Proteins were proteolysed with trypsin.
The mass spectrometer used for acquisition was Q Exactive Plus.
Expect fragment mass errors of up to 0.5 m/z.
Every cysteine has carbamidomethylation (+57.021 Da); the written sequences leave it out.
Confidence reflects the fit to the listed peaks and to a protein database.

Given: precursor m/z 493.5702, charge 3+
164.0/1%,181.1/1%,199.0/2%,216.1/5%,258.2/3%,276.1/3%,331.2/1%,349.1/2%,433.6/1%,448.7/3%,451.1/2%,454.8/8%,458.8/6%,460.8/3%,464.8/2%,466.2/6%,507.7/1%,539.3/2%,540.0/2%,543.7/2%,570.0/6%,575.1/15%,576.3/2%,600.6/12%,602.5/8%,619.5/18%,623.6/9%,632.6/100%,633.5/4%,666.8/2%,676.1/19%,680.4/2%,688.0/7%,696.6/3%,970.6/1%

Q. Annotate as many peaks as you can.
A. 276.1 = y2; 466.2 = y7²⁺; 539.3 = y8²⁺; 575.1 = y9²⁺; 632.6 = y10²⁺; 696.6 = y11²⁺; 216.1 = b2; 602.5 = b10²⁺; 258.2 = y2-H2O; 623.6 = y10-H2O²⁺ or y10-NH3²⁺

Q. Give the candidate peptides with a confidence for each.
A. SQDAFLHM[+15.9949]KEEK
Conf.: near certain, 99%

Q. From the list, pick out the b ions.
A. b2 and b10.

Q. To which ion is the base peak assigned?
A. The signal at m/z 632.6 is annotated y10²⁺: the last 10 residues (DAFLHMKEEK), charge 2+.

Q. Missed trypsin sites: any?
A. 1 found, after K9.